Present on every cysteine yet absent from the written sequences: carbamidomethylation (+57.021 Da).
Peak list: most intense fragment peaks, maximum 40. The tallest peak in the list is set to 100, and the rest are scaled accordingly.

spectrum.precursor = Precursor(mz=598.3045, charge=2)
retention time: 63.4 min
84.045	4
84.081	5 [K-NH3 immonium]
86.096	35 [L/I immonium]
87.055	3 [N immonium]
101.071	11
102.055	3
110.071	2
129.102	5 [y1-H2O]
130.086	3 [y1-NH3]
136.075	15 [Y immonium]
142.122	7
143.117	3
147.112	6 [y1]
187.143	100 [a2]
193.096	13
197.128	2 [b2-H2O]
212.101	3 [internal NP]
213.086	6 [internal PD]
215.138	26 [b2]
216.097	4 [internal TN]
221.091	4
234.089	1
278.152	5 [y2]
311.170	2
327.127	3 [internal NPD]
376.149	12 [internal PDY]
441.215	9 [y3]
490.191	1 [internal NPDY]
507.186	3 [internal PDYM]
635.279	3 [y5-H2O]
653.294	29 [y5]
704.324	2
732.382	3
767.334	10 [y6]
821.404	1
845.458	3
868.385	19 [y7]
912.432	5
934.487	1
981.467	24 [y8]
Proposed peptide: TIITNPDYMK
Probability correct: 0.99
Mods: none | Elemental formula: C53H86N12O17S | Calculated mass: 1194.5955 Da | Error: -0.8 ppm | Explained intensity: 83% | Cleavages seen: 7 of 9 | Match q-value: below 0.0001 | Source protein: Phosphatidylinositol transfer protein N-terminal domain-containing protein (MEDL_17288, A0A8S3R4W8) | Position in protein: 114-123 | Organism: Mytilus edulis | Observed mass: 1194.594 Da | Stretches of unproven order: T1-I2, P6-D7

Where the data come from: The sample comes from Mytilus edulis. The sample: material: digestive gland mitochondria; extract: phosphoprotein enrichment; treatment: hypoxia-reoxygenation (10 min anoxia, 15 min reoxygenation). Protease for the digest: trypsin. For these measurements the instrument was Q Exactive.